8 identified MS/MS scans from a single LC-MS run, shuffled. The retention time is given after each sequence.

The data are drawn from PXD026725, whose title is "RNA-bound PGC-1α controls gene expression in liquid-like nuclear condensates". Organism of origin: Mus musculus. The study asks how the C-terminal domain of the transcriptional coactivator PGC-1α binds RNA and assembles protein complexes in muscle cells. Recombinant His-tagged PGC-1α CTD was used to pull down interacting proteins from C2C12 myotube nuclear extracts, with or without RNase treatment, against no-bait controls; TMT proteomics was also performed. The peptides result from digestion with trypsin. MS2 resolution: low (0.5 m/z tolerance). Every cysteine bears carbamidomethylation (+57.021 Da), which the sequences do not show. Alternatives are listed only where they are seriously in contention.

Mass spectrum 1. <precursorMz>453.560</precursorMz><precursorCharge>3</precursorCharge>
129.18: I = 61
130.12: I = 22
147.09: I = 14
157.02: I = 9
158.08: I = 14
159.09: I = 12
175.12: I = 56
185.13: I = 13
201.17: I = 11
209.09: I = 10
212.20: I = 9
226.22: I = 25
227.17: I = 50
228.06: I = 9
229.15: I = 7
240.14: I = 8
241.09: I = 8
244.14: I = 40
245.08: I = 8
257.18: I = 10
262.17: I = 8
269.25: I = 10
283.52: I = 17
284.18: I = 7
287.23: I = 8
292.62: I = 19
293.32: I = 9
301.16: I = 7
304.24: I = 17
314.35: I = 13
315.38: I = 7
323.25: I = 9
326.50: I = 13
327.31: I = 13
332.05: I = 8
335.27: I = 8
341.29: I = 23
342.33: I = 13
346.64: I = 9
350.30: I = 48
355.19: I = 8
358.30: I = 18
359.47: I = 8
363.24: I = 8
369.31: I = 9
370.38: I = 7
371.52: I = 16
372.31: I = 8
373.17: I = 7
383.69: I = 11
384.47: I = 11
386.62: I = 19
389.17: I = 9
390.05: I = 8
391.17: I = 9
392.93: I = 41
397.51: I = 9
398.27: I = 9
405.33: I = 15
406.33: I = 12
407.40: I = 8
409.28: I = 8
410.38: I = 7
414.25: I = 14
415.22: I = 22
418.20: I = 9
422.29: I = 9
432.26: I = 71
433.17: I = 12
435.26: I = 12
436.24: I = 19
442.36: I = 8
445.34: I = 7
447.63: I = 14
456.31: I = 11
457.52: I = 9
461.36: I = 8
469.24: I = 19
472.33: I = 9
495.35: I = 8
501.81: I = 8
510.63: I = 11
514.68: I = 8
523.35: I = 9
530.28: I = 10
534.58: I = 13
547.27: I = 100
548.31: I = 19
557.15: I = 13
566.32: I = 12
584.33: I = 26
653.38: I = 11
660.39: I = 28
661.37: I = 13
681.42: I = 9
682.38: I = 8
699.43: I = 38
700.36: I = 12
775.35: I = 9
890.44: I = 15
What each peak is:
175.12 y1
304.24 y2
432.26 y3
547.27 y4
660.39 y5
775.35 y6
890.44 y7
244.14 b2
469.24 b4
584.33 b5
699.43 b6
350.30 b6++
158.08 y1-NH3
414.25 y3-H2O
415.22 y3-NH3
530.28 y4-NH3
227.17 b2-NH3
323.25 b3-H2O
341.29 b3 or b6-H2O++
433.17 y3 M+1
548.31 y4 M+1
661.37 y5 M+1
700.36 b6 M+1
Interpretation: SRPKDDLDQER 0.99
Elution time: 16.8 minutes

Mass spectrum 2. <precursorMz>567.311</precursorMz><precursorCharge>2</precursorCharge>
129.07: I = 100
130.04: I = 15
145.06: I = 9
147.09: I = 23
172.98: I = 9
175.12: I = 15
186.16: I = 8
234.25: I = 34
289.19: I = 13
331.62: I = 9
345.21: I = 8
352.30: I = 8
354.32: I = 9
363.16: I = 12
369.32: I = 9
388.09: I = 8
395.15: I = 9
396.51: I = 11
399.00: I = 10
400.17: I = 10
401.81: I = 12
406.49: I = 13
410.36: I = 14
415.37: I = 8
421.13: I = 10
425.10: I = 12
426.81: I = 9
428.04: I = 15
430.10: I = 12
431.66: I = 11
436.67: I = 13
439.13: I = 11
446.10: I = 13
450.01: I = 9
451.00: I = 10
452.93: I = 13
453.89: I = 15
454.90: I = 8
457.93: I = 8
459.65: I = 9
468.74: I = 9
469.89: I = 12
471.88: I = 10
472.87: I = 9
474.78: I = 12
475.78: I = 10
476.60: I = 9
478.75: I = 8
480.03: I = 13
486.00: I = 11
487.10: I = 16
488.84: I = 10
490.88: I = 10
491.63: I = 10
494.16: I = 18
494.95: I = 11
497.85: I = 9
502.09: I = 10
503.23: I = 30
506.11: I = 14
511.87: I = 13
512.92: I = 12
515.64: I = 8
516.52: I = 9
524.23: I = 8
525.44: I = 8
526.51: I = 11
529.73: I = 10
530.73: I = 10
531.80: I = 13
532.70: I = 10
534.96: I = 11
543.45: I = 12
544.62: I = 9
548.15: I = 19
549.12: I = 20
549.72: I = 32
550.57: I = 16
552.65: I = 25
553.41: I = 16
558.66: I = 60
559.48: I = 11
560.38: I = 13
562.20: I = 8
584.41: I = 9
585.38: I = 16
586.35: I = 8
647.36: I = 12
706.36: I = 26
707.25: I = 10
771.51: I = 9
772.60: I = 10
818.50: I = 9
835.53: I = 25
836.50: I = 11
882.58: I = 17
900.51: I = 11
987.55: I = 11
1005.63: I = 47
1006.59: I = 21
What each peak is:
147.09 y1
234.25 y2
363.16 y3
548.15 y5
706.36 y7
835.53 y8
1005.63 y10
186.16 b2
771.51 b8
900.51 b9
987.55 b10
129.07 y1-H2O
400.17 a4
558.66 prec-H2O++
707.25 y7 M+1
836.50 y8 M+1
1006.59 y10 M+1
Interpretation: KGLEGTGKESK 0.99
Elution time: 13.9 minutes

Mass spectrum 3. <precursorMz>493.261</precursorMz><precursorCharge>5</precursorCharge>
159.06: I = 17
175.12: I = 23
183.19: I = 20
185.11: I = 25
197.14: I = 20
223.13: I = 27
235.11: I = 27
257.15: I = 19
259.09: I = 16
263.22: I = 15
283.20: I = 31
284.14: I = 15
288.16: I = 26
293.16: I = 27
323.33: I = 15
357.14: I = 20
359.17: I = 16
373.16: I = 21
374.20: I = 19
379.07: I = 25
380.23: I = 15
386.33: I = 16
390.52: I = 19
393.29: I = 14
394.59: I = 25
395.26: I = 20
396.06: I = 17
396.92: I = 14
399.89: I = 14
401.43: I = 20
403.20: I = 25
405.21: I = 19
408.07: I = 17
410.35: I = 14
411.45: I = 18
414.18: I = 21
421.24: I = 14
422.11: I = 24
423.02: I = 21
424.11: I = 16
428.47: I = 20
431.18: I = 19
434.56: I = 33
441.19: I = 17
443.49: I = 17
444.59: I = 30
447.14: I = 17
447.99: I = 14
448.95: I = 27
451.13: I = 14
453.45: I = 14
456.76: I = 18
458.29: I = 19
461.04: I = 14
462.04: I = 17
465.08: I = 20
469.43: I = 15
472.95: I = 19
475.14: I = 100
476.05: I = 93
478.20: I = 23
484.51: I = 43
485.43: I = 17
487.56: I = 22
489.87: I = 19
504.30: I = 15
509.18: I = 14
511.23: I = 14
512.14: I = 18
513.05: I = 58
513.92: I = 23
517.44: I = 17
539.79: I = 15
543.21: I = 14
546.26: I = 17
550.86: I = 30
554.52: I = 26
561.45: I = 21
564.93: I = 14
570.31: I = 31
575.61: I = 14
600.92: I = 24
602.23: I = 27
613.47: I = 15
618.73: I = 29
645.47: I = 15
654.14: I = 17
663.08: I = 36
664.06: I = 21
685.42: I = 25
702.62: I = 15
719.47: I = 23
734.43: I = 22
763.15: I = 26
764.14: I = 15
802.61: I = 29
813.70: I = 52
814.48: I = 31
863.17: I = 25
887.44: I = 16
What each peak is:
175.12 y1
288.16 y2
663.08 y10++
719.47 y11++
763.15 y12++
813.70 y13++
863.17 y14++
263.22 b2
235.11 a2
513.05 y7++ or b9++
159.06 imm(W)
Interpretation: VYFAEKVTSLGKDWHRPCLR 0.99
Elution time: 50.2 minutes

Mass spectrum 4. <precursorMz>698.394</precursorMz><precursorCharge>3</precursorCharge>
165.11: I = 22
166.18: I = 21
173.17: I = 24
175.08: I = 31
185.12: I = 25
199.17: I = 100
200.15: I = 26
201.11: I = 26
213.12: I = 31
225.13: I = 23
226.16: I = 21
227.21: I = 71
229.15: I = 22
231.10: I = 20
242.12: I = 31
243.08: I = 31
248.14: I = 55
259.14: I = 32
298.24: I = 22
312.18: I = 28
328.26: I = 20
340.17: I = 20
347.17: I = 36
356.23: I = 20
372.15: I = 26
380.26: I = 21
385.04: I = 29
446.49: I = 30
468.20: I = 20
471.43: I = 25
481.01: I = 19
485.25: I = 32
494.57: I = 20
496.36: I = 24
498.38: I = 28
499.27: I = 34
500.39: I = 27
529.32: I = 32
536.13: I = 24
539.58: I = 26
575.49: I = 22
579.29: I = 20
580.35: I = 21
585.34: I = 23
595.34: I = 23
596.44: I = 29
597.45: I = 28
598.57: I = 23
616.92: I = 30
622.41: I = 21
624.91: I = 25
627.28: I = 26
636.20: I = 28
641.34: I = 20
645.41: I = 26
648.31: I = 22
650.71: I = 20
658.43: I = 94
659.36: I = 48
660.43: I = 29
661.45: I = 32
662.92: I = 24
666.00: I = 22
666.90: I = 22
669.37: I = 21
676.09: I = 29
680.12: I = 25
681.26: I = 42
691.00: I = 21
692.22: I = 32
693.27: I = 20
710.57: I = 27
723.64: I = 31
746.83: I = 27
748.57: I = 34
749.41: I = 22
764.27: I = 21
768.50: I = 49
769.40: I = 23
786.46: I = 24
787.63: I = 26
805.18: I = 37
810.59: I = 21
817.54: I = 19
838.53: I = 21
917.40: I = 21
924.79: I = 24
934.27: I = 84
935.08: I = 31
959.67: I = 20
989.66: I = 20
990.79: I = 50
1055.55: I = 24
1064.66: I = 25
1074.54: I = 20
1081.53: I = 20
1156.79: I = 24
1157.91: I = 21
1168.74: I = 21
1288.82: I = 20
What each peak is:
248.14 y2
347.17 y3
446.49 y4
658.43 y6
786.46 y7
1156.79 y10
680.12 y12++
748.57 y13++
499.27 y13+++
805.18 y14++
934.27 y16++
990.79 y17++
227.21 b2
356.23 b3
485.25 b4
231.10 y2-NH3
641.34 y6-NH3
645.41 b11-H2O++
199.17 a2
328.26 a3
580.35 b5-H2O or y15+++
659.36 y6 M+1
1157.91 y10 M+1
Interpretation: LLEEIHAMKELKPDVVTK 0.99
Elution time: 49.3 minutes

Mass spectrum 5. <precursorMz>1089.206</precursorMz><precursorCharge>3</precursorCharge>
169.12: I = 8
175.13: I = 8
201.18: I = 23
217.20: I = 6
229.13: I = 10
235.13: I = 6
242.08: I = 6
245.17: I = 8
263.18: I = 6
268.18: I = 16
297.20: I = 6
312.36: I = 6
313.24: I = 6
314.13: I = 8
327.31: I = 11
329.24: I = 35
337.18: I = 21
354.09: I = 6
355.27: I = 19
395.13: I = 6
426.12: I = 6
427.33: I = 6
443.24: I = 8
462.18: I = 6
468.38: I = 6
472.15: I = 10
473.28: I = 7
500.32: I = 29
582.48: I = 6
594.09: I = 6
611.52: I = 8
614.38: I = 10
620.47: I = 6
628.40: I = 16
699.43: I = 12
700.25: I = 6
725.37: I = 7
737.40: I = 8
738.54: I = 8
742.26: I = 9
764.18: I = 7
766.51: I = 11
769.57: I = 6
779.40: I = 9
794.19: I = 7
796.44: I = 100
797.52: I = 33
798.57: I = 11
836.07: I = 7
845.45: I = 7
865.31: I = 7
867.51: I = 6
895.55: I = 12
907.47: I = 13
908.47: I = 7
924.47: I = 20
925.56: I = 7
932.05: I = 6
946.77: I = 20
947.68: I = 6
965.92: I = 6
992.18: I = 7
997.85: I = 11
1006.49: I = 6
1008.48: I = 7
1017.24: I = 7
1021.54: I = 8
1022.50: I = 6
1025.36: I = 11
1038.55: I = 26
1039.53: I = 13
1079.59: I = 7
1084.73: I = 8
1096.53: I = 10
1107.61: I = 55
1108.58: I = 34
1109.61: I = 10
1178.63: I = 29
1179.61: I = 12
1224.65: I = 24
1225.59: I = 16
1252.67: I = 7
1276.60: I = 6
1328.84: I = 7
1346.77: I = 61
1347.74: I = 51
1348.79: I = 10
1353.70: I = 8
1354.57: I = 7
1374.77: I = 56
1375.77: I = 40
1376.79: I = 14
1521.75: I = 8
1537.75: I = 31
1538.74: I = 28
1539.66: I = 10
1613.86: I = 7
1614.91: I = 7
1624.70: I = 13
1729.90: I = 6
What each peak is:
175.13 y1
329.24 y3
443.24 y4
500.32 y5
628.40 y6
699.43 y7
796.44 y8
924.47 y9
1038.55 y10
1224.65 y11
1353.70 y12
1537.75 y14
769.57 y14++
1624.70 y15
946.77 y18++
1328.84 y25++
263.18 b2
766.51 b6
895.55 b7
1107.61 b9
1178.63 b10
1374.77 b12
779.40 y8-NH3
907.47 y9-NH3
245.17 b2-H2O
235.13 a2
867.51 a7
1079.59 a9
1346.77 a12
700.25 y7 M+1
797.52 y8 M+1
908.47 y9-NH3 M+1
925.56 y9 M+1
1039.53 y10 M+1
1108.58 b9 M+1
1179.61 b10 M+1
1225.59 y11 M+1
1354.57 y12 M+1
1375.77 b12 M+1
1538.74 y14 M+1
Interpretation: VYSLFREPDAPVPGLSPSEWNQPAQGNPGR 0.99
Elution time: 61.1 minutes

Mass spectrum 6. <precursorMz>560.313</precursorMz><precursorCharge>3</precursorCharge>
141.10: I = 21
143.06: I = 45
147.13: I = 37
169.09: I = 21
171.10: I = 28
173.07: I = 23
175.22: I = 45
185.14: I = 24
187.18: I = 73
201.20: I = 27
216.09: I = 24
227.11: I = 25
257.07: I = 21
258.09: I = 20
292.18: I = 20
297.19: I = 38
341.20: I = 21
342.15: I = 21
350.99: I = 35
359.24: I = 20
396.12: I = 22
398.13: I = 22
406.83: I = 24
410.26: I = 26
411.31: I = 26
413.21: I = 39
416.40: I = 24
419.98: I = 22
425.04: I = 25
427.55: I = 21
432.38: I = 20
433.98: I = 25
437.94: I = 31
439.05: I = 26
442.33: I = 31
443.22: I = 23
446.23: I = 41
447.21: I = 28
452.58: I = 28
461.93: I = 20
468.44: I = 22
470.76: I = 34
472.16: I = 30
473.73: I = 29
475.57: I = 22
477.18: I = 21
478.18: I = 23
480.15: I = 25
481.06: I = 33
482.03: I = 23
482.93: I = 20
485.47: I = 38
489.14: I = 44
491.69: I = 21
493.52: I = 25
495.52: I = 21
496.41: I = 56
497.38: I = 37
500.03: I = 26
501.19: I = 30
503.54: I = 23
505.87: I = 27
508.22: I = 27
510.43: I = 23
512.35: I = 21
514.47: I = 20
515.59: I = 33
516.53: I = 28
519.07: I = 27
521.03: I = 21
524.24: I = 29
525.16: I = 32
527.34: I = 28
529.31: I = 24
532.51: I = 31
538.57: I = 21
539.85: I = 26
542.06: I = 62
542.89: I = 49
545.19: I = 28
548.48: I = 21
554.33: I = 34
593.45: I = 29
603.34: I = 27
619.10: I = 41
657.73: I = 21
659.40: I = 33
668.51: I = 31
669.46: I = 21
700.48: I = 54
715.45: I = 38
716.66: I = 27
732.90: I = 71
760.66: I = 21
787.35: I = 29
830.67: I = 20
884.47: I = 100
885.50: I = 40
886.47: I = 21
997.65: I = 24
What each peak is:
175.22 y1
532.51 y4
603.34 y5
700.48 y6
350.99 y6++
787.35 y7
884.47 y8
997.65 y9
171.10 b2
554.33 b6
143.06 a2
885.50 y8 M+1
Interpretation: GLSQPAKLPSPAQTQR 0.99
Elution time: 35.5 minutes

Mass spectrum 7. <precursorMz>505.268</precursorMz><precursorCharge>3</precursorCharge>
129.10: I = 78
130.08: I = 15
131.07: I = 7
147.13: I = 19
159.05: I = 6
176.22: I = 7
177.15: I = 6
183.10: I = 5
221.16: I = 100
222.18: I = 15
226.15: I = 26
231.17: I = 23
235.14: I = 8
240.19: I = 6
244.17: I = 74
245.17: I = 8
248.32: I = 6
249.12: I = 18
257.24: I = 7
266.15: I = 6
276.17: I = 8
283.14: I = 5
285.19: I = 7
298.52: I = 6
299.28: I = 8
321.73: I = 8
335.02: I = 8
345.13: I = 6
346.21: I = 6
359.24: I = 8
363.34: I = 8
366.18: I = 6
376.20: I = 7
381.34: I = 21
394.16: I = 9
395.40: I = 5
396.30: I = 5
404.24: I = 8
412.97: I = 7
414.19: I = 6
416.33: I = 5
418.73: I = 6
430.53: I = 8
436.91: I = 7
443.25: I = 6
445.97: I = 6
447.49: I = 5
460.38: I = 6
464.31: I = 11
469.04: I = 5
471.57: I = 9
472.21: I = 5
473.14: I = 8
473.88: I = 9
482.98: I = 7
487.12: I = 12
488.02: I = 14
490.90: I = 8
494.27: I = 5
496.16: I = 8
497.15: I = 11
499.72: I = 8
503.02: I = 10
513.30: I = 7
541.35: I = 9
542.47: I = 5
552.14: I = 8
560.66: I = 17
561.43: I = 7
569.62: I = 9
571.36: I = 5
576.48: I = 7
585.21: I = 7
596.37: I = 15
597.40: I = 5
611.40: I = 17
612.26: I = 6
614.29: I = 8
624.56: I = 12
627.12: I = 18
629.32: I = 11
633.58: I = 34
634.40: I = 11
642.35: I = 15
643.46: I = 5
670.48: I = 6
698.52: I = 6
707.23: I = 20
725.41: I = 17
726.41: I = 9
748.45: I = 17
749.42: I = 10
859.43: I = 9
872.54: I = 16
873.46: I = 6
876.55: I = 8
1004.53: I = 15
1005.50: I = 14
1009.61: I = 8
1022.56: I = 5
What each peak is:
147.13 y1
244.17 y2
381.34 y3
596.37 y5
725.41 y6
363.34 y6++
872.54 y7
436.91 y7++
1009.61 y8
569.62 y9++
633.58 y10++
707.23 y11++
249.12 b2
642.35 b5
129.10 y1-H2O
226.15 y2-H2O
231.17 b2-H2O
359.24 b3-H2O
221.16 a2
597.40 y5 M+1
643.46 b5 M+1
726.41 y6 M+1
873.46 y7 M+1
Interpretation: TFKQHFESKHPK 0.99
Elution time: 16.7 minutes

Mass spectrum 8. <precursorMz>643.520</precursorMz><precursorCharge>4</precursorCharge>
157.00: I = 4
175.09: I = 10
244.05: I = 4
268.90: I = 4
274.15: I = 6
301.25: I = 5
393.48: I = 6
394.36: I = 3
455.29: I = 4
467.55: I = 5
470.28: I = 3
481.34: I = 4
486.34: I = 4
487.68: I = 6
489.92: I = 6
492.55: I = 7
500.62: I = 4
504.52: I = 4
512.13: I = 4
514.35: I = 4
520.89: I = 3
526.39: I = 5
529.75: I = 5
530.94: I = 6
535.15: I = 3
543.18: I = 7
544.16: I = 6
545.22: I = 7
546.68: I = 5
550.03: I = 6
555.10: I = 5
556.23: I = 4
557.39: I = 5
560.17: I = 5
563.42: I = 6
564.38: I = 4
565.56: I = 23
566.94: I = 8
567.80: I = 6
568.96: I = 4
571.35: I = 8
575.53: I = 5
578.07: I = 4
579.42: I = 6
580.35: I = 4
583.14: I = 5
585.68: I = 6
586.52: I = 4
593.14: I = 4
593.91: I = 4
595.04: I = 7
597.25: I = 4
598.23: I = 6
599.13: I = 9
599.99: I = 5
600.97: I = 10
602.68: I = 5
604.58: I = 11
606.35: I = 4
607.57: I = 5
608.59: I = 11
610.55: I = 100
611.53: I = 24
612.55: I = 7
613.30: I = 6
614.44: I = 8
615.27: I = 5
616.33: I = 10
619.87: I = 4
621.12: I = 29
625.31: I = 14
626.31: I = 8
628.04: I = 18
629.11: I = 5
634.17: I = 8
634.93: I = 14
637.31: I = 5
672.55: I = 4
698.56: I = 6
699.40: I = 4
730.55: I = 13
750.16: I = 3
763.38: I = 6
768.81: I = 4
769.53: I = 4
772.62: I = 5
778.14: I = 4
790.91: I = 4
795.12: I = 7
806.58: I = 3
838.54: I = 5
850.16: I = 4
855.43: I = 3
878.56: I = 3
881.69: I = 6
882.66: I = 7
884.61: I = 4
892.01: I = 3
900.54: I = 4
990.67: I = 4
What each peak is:
616.33 y5
608.59 y10++
730.55 y12++
175.09 b2
593.14 b6
614.44 b12++
Interpretation: SSEDSSDTSSEDEEDAKRPQM[Oxidation]PK 0.99
Elution time: 19.9 minutes